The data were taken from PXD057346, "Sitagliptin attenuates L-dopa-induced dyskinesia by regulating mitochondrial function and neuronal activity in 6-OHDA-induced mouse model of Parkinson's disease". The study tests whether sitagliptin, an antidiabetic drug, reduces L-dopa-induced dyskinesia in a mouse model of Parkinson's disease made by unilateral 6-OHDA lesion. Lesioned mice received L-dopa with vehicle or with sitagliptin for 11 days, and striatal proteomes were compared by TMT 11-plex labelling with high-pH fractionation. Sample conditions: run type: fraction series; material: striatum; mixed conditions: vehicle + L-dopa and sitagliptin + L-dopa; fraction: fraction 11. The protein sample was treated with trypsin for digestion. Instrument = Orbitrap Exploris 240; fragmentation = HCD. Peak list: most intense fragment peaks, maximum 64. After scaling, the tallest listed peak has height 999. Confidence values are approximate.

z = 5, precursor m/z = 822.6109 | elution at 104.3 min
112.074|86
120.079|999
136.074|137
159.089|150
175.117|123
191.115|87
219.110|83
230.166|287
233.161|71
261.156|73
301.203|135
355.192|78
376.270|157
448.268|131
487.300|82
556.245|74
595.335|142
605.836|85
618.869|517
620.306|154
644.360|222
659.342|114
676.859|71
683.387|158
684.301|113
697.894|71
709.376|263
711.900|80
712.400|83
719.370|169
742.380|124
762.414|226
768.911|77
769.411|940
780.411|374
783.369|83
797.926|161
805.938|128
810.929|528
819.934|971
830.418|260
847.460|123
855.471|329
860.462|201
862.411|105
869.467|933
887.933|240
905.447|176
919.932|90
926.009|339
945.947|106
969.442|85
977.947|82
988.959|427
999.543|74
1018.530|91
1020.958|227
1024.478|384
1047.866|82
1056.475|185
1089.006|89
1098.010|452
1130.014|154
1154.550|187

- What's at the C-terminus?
  It is arginine (R).

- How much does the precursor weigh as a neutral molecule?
  Neutral mass: 4108.018 Da; formula: (m/z − 1.00728) × 5.

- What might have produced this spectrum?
  1. [TMT6plex]-AFFNAVK[TMT6plex]EGDTVIFASDDEQDRILWVQAM[Oxidation]YR [0.99]

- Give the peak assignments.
  m/z 175.117: y1
m/z 556.245: y4
m/z 684.301: y5
m/z 783.369: y6
m/z 969.442: y7
m/z 862.411: y13^2+
m/z 919.932: y14^2+
m/z 1020.958: y16^2+
m/z 1056.475: y17^2+
m/z 1130.014: y18^2+
m/z 301.203: b1
m/z 448.268: b2
m/z 595.335: b3
m/z 709.376: b4
m/z 780.411: b5
m/z 618.869: b7^2+
m/z 683.387: b8^2+
m/z 711.900: b9^2+
m/z 769.411: b10^2+
m/z 819.934: b11^2+
m/z 869.467: b12^2+
m/z 926.009: b13^2+
m/z 999.543: b14^2+
m/z 620.306: y5-CH4SO
m/z 719.370: y6-CH4SO
m/z 905.447: y7-CH4SO
m/z 1018.530: y8-CH4SO
m/z 830.418: y13-CH4SO^2+
m/z 887.933: y14-CH4SO^2+
m/z 988.959: y16-CH4SO^2+
m/z 1024.478: y17-CH4SO^2+
m/z 1098.010: y18-CH4SO^2+
m/z 810.929: b11-H2O^2+
m/z 860.462: b12-H2O^2+
m/z 191.115: int FA-CO
m/z 219.110: int FA
m/z 233.161: int IF-CO
m/z 261.156: int IF
m/z 487.300: int K[TMT6plex]E
m/z 659.342: int K[TMT6plex]EGD
m/z 120.079: imm F
m/z 136.074: imm Y
m/z 159.089: imm W
m/z 230.166: cleaved tag
m/z 712.400: b9^2+ 13C

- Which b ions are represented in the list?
  b1, b2, b3, b4, b5, b7, b8, b9, b10, b11, b12, b13 and b14.

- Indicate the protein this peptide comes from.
  Calcium-dependent secretion activator 1 (Cadps, Q80TJ1), residues 589 to 619.

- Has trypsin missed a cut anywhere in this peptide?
  Number missed: 2, directly after K7 and R22.

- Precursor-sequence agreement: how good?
  Calculated m/z: 822.6227; error: -14.3 ppm.